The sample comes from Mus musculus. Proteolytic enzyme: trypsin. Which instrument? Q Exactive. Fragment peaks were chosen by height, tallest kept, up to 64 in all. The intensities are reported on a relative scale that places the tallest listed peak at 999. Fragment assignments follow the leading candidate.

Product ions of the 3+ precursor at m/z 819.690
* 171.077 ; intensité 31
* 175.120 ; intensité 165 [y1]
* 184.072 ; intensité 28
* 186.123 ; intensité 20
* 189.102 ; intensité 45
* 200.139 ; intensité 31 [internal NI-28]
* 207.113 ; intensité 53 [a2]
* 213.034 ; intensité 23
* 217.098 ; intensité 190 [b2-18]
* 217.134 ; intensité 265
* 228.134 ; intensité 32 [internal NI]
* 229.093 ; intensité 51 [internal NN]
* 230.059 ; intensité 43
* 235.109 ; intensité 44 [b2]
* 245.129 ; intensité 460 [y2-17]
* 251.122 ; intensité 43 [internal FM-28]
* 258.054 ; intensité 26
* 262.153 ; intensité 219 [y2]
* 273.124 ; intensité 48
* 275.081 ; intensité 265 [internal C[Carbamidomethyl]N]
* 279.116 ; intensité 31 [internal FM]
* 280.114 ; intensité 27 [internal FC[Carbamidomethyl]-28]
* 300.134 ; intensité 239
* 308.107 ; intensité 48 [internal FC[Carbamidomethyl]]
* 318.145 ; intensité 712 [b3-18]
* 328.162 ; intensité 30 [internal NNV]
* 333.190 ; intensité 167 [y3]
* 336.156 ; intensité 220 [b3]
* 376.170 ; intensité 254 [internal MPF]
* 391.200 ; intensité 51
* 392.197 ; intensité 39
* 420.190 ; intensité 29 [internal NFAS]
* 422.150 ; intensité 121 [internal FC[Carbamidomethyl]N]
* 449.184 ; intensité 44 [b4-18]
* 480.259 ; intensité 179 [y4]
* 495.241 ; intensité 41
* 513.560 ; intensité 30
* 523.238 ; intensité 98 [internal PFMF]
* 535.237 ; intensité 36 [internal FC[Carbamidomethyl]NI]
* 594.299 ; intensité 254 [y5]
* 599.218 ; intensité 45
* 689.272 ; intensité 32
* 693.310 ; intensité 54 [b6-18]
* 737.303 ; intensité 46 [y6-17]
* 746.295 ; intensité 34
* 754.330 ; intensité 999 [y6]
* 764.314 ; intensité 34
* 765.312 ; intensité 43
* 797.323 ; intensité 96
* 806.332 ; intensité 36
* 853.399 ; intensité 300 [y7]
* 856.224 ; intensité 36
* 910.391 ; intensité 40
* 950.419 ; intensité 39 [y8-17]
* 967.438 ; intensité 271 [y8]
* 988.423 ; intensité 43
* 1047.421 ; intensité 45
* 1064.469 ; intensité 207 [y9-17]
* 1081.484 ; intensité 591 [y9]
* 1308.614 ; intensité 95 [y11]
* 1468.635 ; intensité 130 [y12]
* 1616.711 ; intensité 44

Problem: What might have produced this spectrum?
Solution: {"FSTMPFMFC[Carbamidomethyl]NINNVC[Carbamidomethyl]NFASR": "almost certain, 99%"}

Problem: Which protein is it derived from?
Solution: Collagen IV NC1 domain-containing protein (Col4a5, Q8BNS7), residues 627 to 646.